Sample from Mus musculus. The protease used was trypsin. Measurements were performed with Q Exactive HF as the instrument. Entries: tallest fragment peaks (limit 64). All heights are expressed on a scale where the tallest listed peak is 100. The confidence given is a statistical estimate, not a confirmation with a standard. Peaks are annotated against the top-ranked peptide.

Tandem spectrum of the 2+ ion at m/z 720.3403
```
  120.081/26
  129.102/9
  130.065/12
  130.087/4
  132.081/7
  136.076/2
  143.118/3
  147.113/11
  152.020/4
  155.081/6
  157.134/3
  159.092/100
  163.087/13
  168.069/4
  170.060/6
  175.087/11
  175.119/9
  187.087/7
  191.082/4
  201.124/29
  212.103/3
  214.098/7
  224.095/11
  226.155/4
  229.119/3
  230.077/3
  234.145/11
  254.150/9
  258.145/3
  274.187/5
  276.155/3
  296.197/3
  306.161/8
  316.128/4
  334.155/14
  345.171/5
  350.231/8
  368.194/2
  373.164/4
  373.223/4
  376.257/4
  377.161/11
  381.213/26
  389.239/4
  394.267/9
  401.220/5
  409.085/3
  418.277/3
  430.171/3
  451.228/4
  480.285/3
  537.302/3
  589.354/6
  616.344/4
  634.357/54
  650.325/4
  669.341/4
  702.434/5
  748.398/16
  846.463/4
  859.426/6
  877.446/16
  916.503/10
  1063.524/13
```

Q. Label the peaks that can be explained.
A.
147.11 y1
234.15 y2
381.21 y3
480.29 y4
537.30 y5
634.36 y6
748.40 y7
877.45 y8
1063.52 y9
191.08 b1
377.16 b2
129.10 y1-H2O
130.09 y1-NH3
616.34 y6-H2O
859.43 y8-H2O
163.09 a1
155.08 int PG
212.10 int NP
254.15 int PGV
316.13 int WE
345.17 int WW-CO
368.19 int NPGV
373.16 int WW
401.22 int PGVF
430.17 int WEN
120.08 Imm-F
159.09 Imm-W

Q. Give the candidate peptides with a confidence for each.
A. (carb)-FWWENPGVFSK 90%

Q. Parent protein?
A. Myeloperoxidase (Mpo, P11247), residues 652 to 662.

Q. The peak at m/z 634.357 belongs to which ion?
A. You are looking at y6 at m/z 634.357, which corresponds to the last 6 residues (PGVFSK), charge 1+.